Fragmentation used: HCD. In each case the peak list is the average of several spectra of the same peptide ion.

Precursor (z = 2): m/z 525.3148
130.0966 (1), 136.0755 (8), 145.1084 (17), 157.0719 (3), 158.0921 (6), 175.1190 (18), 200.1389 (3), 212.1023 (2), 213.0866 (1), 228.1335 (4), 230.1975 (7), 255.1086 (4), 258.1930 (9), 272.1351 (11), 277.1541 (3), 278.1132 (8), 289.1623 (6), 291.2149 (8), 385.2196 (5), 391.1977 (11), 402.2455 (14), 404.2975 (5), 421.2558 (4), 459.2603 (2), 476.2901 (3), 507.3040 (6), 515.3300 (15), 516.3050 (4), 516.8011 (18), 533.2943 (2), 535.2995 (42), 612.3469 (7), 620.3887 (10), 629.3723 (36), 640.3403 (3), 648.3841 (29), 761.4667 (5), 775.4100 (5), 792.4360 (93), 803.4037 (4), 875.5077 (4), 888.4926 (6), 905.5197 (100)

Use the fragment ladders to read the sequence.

Precursor (2+) at m/z 525.3148: neutral mass 1048.615 Da.

The y ions, taken from the C-terminus, build up from water plus a proton (19.018):
y1 175.1190: +156.1012 = R
y2 289.1623: +114.0433 = N
y3 402.2455: +113.0832 = L/I
y4 515.3300: +113.0845 = L/I
y5 629.3723: +114.0423 = N
y6 792.4360: +163.0637 = Y
Step from the final y ion to the whole peptide (MH+): 257.19 = L/I with the terminal +144.10

b ladder from the N-terminus, baseline proton = 1.007:
b1 258.1930: +257.1857 = L/I with the terminal +144.10
b2 421.2558: +163.0628 = Y
b3 535.2995: +114.0437 = N
b4 648.3841: +113.0846 = L/I
b5 761.4667: +113.0826 = L/I
b6 875.5077: +114.0410 = N
End of the b ladder to MH+ - H2O: 156.10 = R

The sequence assigned to this spectrum is (itraq4)-LYNIINR, and its computed mass is 1048.615 Da. The mass differences alone cannot distinguish L from I.

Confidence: almost certain
Assignments: 175.1190 [y1 +R], 289.1623 [y2 +N], 402.2455 [y3 +I], 515.3300 [y4 +I], 629.3723 [y5 +N], 792.4360 [y6 +Y], 258.1930 [b1 +(itraq4)-L], 421.2558 [b2 +Y], 535.2995 [b3 +N], 648.3841 [b4 +I], 761.4667 [b5 +I], 875.5077 [b6 +N], 158.0921 [y1-NH3], 272.1351 [y2-NH3], 385.2196 [y3-NH3], 612.3469 [y5-NH3], 775.4100 [y6-NH3], 230.1975 [a1], 507.3040 [a3], 620.3887 [a4], 516.3050 [precursor-H2O++], 516.8011 [precursor-NH3++], 200.1389 [int. NI-CO], 228.1335 [int. NI], 278.1132 [int. YN], 391.1977 [int. YNI], 136.0755 [Y immonium], 145.1084 [whole tag]